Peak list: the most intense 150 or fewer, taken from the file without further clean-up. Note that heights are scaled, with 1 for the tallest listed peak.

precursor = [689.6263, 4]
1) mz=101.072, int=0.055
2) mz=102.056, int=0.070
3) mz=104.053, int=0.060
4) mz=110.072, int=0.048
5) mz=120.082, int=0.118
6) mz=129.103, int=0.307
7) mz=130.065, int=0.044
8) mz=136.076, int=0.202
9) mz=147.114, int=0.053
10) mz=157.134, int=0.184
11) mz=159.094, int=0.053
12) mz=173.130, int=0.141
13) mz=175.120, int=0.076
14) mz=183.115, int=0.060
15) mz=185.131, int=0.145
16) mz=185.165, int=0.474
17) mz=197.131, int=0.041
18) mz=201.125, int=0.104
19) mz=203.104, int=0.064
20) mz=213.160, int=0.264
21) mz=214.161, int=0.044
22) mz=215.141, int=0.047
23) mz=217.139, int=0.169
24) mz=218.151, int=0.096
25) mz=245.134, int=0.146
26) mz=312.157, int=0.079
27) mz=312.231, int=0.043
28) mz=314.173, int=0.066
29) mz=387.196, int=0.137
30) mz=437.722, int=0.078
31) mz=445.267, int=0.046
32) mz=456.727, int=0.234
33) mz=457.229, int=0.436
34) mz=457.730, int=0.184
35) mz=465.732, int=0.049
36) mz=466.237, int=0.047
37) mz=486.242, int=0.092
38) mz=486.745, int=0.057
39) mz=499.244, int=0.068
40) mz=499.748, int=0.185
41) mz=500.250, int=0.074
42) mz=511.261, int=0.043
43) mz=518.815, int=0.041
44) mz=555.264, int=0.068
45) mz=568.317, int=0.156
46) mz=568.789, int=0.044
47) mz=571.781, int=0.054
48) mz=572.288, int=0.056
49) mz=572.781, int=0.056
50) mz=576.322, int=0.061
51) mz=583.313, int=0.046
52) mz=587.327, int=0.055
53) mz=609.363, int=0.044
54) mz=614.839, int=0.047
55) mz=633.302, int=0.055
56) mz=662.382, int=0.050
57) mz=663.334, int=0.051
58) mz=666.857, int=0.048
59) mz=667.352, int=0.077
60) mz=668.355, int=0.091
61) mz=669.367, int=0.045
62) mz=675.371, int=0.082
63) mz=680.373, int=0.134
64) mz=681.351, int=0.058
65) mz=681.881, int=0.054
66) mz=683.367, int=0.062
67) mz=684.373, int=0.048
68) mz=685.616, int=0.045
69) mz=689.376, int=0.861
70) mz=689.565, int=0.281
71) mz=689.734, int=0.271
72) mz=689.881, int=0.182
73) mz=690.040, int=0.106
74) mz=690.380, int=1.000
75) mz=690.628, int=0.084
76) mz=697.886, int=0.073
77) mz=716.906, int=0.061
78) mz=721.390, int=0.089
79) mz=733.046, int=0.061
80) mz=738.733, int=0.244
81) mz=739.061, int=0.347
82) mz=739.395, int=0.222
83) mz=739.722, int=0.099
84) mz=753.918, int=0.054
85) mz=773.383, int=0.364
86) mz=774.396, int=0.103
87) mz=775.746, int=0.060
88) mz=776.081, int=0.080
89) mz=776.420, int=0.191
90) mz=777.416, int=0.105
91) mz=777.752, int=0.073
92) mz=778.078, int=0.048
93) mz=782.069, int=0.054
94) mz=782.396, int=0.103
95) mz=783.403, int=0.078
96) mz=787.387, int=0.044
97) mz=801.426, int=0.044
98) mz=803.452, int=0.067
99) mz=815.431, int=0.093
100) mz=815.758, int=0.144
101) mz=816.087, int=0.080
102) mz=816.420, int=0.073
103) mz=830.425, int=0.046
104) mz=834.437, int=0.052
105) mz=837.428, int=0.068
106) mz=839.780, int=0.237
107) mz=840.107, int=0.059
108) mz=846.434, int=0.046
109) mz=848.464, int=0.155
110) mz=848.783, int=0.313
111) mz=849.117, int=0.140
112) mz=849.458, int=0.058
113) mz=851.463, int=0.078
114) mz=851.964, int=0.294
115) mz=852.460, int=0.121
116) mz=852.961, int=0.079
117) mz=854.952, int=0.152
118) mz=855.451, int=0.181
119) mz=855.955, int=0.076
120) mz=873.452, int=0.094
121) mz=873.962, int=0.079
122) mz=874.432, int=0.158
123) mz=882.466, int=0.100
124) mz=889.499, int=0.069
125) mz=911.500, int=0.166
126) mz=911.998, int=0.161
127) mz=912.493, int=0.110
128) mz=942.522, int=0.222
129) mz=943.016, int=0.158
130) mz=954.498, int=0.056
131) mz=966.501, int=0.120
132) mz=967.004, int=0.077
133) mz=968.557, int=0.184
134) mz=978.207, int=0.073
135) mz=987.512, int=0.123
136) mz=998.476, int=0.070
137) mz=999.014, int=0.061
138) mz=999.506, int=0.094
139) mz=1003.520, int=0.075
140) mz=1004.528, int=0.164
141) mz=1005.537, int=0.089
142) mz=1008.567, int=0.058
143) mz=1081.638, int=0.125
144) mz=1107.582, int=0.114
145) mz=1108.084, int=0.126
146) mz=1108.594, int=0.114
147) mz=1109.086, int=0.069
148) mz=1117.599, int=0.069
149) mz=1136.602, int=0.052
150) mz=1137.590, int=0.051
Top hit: VIVTEPGKWAQDVSQIDLTVSRDAK - 0.99
PTMs: none; Formula: C121H199N33O40; Theoretical neutral mass: 2754.4552 Da; Mass error: +7.6 ppm; Explained intensity: 25%; Protein: Bacterial capsule synthesis protein PGA_cap YfkN (DEACI_0585, A0A8S0WNU7); Location: 789-813; Observed mass: 2754.476 Da
Matched peaks: 147.11 -> y1 +K | 218.15 -> y2 +A | 576.32 -> y5 +SRD | 675.37 -> y6 +V | 776.42 -> y7 +T | 889.50 -> y8 +L | 445.27 -> y8^2 | 1004.53 -> y9 +D | 1117.60 -> y10 +I | 666.86 -> y12^2 +SQ | 873.45 -> y16^2 | 966.50 -> y17^2 +W | 1107.58 -> y20^2 +PGK | 738.73 -> y20^3 | 815.43 -> y22^3 +TE | 213.16 -> b2 +VI | 312.23 -> b3 +V | 129.10 -> y1-H2O | 201.13 -> y2-NH3 | 987.51 -> y9-NH3 | 614.84 -> y11-NH3^2 | 185.17 -> a2 | 668.36 -> int(PGKWAQ) | 101.07 -> immonium Q | 102.06 -> immonium E | 159.09 -> immonium W | 214.16 -> b2 M+1 | 667.35 -> y12^2 M+1 | 739.06 -> y20^3 M+1 | 739.40 -> y20^3 M+2 | 777.42 -> y7 M+1 | 967.00 -> y17^2 M+1 | 1005.54 -> y9 M+1 | 1108.08 -> y20^2 M+1 | 1108.59 -> y20^2 M+2 | 1109.09 -> y20^2 M+3

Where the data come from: Sampled organism(s): Acididesulfobacillus acetoxydans. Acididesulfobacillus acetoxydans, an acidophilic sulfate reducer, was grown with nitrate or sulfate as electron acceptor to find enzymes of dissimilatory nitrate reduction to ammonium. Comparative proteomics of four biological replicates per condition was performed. Sample details: strain: DSM 29876; material: cells; medium: anoxic basal medium with glycerol and yeast extract; time: mid-exponential phase; treatment: sulfate as electron acceptor (20 mM sulfate). Proteins were proteolysed with trypsin. The spectra come from Orbitrap Exploris 480, and fragmentation was by HCD.